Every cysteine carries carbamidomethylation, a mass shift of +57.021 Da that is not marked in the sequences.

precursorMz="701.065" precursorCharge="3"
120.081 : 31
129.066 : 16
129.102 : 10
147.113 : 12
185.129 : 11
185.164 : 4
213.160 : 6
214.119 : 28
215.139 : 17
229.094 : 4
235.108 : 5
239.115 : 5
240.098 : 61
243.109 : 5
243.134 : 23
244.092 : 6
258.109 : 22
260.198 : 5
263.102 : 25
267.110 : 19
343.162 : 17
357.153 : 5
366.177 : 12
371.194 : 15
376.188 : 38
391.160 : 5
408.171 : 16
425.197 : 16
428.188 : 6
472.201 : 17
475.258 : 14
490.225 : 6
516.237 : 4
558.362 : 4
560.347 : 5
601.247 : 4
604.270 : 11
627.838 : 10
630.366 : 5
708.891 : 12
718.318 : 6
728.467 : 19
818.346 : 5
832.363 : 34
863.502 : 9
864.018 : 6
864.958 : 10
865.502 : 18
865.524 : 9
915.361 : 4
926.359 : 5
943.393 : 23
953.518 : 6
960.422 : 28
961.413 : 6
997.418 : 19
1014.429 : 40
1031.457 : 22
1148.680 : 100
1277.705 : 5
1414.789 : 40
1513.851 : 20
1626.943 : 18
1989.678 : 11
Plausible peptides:
  FDIVLVHEPSVHAVNAILK (secure)
Modified residues: none | Calculated monoisotopic mass: 2100.1732 Da | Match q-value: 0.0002 | From protein: 5'-nucleotidase (LOC113508579, A0A7E5X2R7)
Peak labels:
120.081 : 31 imm(F)
129.066 : 16 none
129.102 : 10 y1-H2O
147.113 : 12 y1
185.129 : 11 none
185.164 : 4 none
213.160 : 6 none
214.119 : 28 none
215.139 : 17 none
229.094 : 4 none
235.108 : 5 a2
239.115 : 5 none
240.098 : 61 none
243.109 : 5 none
243.134 : 23 none
244.092 : 6 none
258.109 : 22 none
260.198 : 5 y2
263.102 : 25 b2
267.110 : 19 none
343.162 : 17 none
357.153 : 5 none
366.177 : 12 VHE internal
371.194 : 15 none
376.188 : 38 b3
391.160 : 5 none
408.171 : 16 none
425.197 : 16 none
428.188 : 6 none
472.201 : 17 none
475.258 : 14 b4
490.225 : 6 none
516.237 : 4 none
558.362 : 4 y5
560.347 : 5 none
601.247 : 4 none
604.270 : 11 none
627.838 : 10 none
630.366 : 5 y12-H2O++
708.891 : 12 none
718.318 : 6 none
728.467 : 19 y7
818.346 : 5 none
832.363 : 34 none
863.502 : 9 y16++
864.018 : 6 none
864.958 : 10 b16++
865.502 : 18 none
865.524 : 9 y8
915.361 : 4 none
926.359 : 5 none
943.393 : 23 none
953.518 : 6 b8
960.422 : 28 none
961.413 : 6 none
997.418 : 19 none
1014.429 : 40 none
1031.457 : 22 none
1148.680 : 100 y11
1277.705 : 5 y12
1414.789 : 40 y13
1513.851 : 20 y14
1626.943 : 18 y15
1989.678 : 11 none

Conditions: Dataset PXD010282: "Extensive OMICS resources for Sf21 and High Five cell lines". Species listed for the study: Spodoptera frugiperda and Trichoplusia ni. The peptides result from digestion with trypsin. The software merged each recognised isotope cluster into one peak at charge 1.